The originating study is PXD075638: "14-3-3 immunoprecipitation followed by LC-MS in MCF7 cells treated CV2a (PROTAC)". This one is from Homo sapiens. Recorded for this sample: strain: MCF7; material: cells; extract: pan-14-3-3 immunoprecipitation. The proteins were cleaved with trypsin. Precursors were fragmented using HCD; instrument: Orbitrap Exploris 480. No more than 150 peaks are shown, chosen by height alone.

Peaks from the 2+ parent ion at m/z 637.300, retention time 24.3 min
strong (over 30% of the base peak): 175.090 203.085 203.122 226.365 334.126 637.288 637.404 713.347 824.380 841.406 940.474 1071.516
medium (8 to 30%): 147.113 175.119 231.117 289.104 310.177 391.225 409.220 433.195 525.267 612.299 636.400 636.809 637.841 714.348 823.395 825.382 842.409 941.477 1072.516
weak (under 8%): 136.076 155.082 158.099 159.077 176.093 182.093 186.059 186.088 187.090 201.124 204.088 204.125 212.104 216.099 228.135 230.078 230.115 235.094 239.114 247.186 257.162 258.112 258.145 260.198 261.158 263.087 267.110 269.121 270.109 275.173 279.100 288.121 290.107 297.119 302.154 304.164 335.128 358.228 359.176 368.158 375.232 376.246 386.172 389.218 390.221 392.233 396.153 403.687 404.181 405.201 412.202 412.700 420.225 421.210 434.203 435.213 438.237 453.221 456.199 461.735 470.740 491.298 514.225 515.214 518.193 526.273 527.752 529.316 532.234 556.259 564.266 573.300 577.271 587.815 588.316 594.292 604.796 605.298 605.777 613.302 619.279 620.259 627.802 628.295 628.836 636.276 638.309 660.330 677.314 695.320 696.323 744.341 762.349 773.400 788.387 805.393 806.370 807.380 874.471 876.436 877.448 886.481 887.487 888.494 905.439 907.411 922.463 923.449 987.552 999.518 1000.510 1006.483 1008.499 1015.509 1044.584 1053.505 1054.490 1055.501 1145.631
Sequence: AMMVQTSSQYK
Estimated confidence: 99%
PTMs: none | Elemental formula: C53H88N14O18S2 | Calculated mass: 1272.5842 Da | Bonds covered: 9 of 10 | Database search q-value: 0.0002 | Protein: Tyrosine-protein phosphatase non-receptor type 3 (PTPN3, P26045) | Residues: 882-892 | Observed mass: 1272.585 Da | Order not fixed by the main ion series: A1-M2
Ions assigned: y1 (147.113), y2 (310.177), y3 (438.237), y4 (525.267), y5 (612.299), y6 (713.347), y7 (841.406), y7++ (421.210), y8 (940.474), y8++ (470.740), y9 (1071.516), b2 (203.085), b3 (334.126), b4 (433.195), y3-H2O (420.225), y5-H2O (594.292), y7-H2O (823.395), y7-NH3 (824.380), y7-H2O++ (412.202), y8-H2O (922.463), y8-NH3 (923.449), y8-H2O++ (461.735), y9-H2O (1053.505), y9-NH3 (1054.490), y9-NH3++ (527.752), a2 (175.090), a4 (405.201), parent-H2O++ (628.295), internal MV-CO (203.122), internal QT-H2O (212.104), internal SQ (216.099), internal VQ (228.135), internal QT (230.115), internal MV (231.117), internal MM-CO (235.094), internal MM (263.087), internal MVQ (359.176), internal QTSS (404.181), immonium Y (136.076), a2 isotope (176.093), b2 isotope (204.088), internal MV-CO isotope (204.125), b3 isotope (335.128), y7-H2O++ isotope (412.700), b4 isotope (434.203), y4 isotope (526.273), y5 isotope (613.302), y6 isotope (714.348), y7-NH3 isotope (825.382), y7 isotope (842.409), y8 isotope (941.477), y9-NH3 isotope (1055.501), y9 isotope (1072.516)